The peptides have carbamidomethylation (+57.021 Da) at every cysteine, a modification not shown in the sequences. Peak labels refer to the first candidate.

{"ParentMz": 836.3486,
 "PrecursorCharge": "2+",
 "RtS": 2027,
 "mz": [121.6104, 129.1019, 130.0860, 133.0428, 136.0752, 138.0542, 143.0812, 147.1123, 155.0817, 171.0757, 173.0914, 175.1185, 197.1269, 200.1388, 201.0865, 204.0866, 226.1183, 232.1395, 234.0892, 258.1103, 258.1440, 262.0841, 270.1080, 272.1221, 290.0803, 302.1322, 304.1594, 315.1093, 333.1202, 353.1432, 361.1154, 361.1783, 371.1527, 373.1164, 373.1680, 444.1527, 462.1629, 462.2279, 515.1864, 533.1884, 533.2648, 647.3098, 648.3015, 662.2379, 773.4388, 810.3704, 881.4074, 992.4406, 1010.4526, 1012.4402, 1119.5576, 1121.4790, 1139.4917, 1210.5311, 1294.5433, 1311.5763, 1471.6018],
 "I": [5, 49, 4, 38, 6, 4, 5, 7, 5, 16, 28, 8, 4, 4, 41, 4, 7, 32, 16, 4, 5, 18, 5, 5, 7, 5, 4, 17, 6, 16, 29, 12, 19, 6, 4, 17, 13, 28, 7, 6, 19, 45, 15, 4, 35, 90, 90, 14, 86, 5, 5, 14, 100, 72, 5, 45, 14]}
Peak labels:
175.1185: y1
232.1395: y2
361.1783: y3
462.2279: y4
533.2648: y5
647.3098: y6
810.3704: y7
881.4074: y8
1010.4526: y9
1139.4917: y10
1210.5311: y11
1311.5763: y12
1471.6018: y13
201.0865: b2
361.1154: b3
462.1629: b4
662.2379: b6
992.4406: y9-H2O
1121.4790: y10-H2O
1294.5433: y12-NH3
444.1527: b4-H2O
515.1864: b5-H2O
173.0914: a2
333.1202: a3
234.0892: internal CT-CO
262.0841: internal CT
290.0803: internal EC
302.1322: internal TAE
133.0428: imm(C(cam))
136.0752: imm(Y)
Proposed peptides:
1. AECTAEEAYNATEGR (0.99)
PTMs: only the fixed ones
Formula: C66H102N20O29S
Calculated monoisotopic mass: 1670.6842 Da
Mass error: -0.9 ppm
Explained intensity: 77%
Bonds covered: 13 of 14
Precursor neutral mass: 1670.683 Da

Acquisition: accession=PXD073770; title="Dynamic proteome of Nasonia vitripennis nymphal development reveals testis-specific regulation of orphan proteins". Origin (species): Nasonia vitripennis. For digestion, trypsin was used. The measurements were made on Q Exactive HF.